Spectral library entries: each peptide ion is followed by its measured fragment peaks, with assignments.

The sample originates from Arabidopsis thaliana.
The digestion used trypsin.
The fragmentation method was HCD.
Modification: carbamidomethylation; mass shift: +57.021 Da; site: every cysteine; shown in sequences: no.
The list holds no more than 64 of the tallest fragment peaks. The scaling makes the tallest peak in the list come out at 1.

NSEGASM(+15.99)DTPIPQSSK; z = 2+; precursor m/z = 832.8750
139.883 0.022
146.584 0.025
147.113 0.030 y1
148.798 0.052
148.810 0.063
178.211 0.100
178.231 1.000
182.562 0.033
201.123 0.025
202.081 0.091 b2
229.118 0.043
234.145 0.039 y2
244.169 0.030
247.008 0.032
274.105 0.032 int SEG
290.312 0.036
297.547 0.029
313.151 0.029 int PQS
321.176 0.095 y3
331.125 0.033 b3
371.117 0.045 b4-NH3
381.870 0.034
546.289 0.478 y5
756.428 0.109 y7
757.441 0.055
857.468 0.053 y8
1474.977 0.037
Conf.: 0.99